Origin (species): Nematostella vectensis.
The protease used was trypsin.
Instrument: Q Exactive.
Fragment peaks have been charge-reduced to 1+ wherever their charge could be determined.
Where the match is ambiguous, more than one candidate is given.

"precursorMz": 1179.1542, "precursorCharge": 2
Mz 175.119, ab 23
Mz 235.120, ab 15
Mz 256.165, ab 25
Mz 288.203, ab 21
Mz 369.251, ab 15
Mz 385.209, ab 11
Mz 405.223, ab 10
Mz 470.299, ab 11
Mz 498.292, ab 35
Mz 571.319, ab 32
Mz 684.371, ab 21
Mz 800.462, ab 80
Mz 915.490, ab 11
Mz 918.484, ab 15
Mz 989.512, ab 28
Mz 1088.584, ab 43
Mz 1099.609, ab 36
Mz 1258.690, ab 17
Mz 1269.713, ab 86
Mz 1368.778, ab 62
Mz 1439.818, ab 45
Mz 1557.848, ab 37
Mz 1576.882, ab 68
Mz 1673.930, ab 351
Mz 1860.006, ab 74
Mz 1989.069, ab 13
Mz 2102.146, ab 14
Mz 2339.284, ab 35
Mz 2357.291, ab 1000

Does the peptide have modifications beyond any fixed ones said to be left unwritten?
No.

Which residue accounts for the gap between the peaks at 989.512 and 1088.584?
Gap: 99.072 | Match: valine (V) | Residue mass: 99.068

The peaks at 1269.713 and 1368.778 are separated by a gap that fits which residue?
That is a gap of 99.065, so it matches valine (V) (residue mass 99.068).

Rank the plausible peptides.
AALLEWPHAVGIALDTKGPEIR
Probability correct: 0.99

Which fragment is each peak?
175.119 [y1]; 235.120 [int PH]; 256.165 [b3]; 288.203 [y2]; 369.251 [b4]; 405.223 [int PHAV]; 470.299 [a5]; 498.292 [b5]; 571.319 [y5]; 684.371 [b6]; 800.462 [y7]; 915.490 [y8]; 918.484 [b8]; 989.512 [b9]; 1088.584 [b10]; 1099.609 [y10]; 1258.690 [b12]; 1269.713 [y12]; 1368.778 [y13]; 1439.818 [y14]; 1557.848 [b15]; 1576.882 [y15]; 1673.930 [y16]; 1860.006 [y17]; 1989.069 [y18]; 2102.146 [y19]; 2357.291 [parent]

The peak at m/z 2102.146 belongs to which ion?
Ion y19 is the peak at m/z 2102.146: the last 19 residues (LEWPHAVGIALDTKGPEIR), charge 1+.